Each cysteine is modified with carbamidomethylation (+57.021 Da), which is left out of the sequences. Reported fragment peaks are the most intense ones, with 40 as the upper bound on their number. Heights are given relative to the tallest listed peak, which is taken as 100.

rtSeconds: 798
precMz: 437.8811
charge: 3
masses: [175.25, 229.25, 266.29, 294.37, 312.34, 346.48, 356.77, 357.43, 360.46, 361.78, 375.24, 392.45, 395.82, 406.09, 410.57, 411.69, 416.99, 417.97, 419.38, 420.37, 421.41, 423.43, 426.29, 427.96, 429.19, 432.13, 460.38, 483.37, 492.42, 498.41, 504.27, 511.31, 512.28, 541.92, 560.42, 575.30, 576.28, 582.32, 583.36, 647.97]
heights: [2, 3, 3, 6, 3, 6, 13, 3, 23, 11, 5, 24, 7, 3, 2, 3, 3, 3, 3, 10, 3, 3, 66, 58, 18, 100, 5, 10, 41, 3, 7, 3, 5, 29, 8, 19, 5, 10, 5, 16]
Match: QTVEAAHAEAER
Confidence in the match: almost certain
PTMs: none; Mass error: -0.0 ppm; Matched intensity: 68%; Backbone bonds with an ion: 9 of 11; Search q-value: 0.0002; Neutral mass: 1310.621 Da
Labelled peaks: 432.13 -> parent-H2O^3+, 427.96 -> y8^2+, 492.42 -> y9^2+, 541.92 -> y10^2+, 392.45 -> y7^2+, 360.46 -> b7-H2O^2+, 575.30 -> y5, 356.77 -> y6^2+, 361.78 -> y10^3+, 483.37 -> y9-H2O^2+, 582.32 -> b6-H2O, 560.42 -> b11-H2O^2+, 504.27 -> y4, 512.28 -> b5-NH3, 576.28 -> y5 M+1, 375.24 -> y3, 511.31 -> b5-H2O, 175.25 -> y1

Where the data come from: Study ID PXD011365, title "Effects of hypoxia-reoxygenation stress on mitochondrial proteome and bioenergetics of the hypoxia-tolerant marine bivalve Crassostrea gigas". The analysed material came from Magallana gigas. Experimental condition: material: gill mitochondria; extract: phosphoprotein-enriched mitochondrial proteins. Digestion enzyme: trypsin. Fragmentation by CID. Fragment m/z values are accurate only to about 0.5.